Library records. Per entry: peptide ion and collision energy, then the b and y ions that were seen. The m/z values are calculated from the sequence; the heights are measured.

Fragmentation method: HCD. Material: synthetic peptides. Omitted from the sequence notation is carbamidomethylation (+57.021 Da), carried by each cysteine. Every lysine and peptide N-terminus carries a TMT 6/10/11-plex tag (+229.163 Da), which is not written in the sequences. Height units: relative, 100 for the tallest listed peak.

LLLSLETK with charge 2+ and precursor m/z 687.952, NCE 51
1. mz 343.254 intensity 100.0 b1
2. mz 376.276 intensity 17.0 y1
3. mz 456.338 intensity 52.0 b2
4. mz 477.323 intensity 15.0 y2
5. mz 569.422 intensity 21.0 b3
6. mz 606.366 intensity 5.0 y3
7. mz 656.454 intensity 13.0 b4
8. mz 719.450 intensity 2.0 y4
9. mz 769.539 intensity 2.0 b5
10. mz 806.482 intensity 2.0 y5
11. mz 898.581 intensity 1.0 b6

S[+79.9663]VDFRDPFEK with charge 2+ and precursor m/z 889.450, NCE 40
1. mz 376.276 intensity 52.0 y1
2. mz 505.318 intensity 17.0 y2
3. mz 510.787 intensity 4.0 y6++
4. mz 584.322 intensity 60.0 y7++
5. mz 652.387 intensity 10.0 y3
6. mz 749.440 intensity 100.0 y4
7. mz 864.466 intensity 11.0 y5
8. mz 1167.636 intensity 24.0 y7

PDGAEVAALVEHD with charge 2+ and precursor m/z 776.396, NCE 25
1. mz 271.104 intensity 100.0 y2
2. mz 400.146 intensity 51.0 y3
3. mz 442.250 intensity 30.0 b2
4. mz 499.215 intensity 17.0 y4
5. mz 612.299 intensity 10.0 y5
6. mz 709.878 intensity 80.0 b12++
7. mz 798.419 intensity 10.0 b6
8. mz 869.457 intensity 18.0 b7
9. mz 940.494 intensity 41.0 b8
10. mz 1053.578 intensity 39.0 b9
11. mz 1110.543 intensity 20.0 y11
12. mz 1152.646 intensity 50.0 b10
13. mz 1281.689 intensity 76.0 b11